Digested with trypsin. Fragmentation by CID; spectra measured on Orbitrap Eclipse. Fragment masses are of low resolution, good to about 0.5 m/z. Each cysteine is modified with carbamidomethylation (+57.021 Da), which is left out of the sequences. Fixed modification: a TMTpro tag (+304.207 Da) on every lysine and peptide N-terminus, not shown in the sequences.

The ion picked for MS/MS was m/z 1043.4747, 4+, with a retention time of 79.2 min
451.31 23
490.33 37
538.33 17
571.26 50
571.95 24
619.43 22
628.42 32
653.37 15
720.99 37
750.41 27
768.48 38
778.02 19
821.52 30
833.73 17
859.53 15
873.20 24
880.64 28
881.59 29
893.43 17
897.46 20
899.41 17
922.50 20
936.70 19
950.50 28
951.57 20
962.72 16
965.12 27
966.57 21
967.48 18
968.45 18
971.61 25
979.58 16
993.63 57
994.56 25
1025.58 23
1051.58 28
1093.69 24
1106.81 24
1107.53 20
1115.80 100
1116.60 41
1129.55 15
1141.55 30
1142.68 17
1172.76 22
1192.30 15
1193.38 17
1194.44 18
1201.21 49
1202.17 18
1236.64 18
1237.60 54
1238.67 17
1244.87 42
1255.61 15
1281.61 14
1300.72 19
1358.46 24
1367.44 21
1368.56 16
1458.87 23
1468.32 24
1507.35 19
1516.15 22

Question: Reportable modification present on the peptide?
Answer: None to report.

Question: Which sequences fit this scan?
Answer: GQPYATEWSDDESGNPFGGSETNGGANPFEDDSK (almost certain)

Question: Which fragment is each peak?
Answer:
y1	451.31
b2	490.33
y2	538.33
y7(2+)	571.26
y8(2+)	628.42
y3	653.37
y11(2+)	720.99
b4	750.41
y4	768.48
y12(2+) or b11(2+)	778.02
b5	821.52
y5	897.46
b6	922.50
y15(2+)	936.70
y16(2+)	965.12
y17(2+)	993.63
b7	1051.58
b17(2+)	1093.69
y19(2+)	1115.80
y7	1141.55
y7 isotope	1142.68
y20(2+)	1172.76
y21(2+)	1201.21
b8	1237.60
b8 isotope	1238.67
y22(2+)	1244.87
y8	1255.61
b26(2+) or y26-H2O(2+)	1458.87
b27(2+)	1516.15

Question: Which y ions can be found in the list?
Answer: y1, y2, y3, y4, y5, y7, y8, y11, y15, y16, y17, y19, y20, y21 and y22.

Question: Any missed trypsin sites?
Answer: None were missed.